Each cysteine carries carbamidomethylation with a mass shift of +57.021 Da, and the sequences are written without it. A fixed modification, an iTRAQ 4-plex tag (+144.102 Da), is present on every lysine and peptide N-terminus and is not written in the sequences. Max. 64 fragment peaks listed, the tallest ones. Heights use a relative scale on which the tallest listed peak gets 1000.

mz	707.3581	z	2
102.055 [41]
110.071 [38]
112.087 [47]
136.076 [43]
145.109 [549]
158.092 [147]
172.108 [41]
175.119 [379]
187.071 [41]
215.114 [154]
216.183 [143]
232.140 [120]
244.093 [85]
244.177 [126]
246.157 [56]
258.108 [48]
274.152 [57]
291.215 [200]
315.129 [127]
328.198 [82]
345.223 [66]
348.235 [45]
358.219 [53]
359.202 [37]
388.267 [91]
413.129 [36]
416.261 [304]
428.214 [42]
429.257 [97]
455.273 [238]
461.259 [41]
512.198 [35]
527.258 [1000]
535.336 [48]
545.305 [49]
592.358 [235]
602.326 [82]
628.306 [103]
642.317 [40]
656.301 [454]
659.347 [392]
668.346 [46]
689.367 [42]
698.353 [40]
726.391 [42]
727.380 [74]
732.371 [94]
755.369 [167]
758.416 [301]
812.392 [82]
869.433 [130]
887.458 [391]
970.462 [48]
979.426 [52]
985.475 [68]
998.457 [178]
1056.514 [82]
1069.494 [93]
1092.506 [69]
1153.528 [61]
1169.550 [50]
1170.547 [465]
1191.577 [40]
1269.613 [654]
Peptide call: no reliable match
Precursor neutral mass: 1412.702 Da

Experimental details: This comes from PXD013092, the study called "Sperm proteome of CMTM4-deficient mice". The sample was taken from Mus musculus. Sample details: material: sperm; itraq mix: Cmtm4 knockout and wild type. The digest was prepared with trypsin. Tandem mass spectra were obtained on Q Exactive.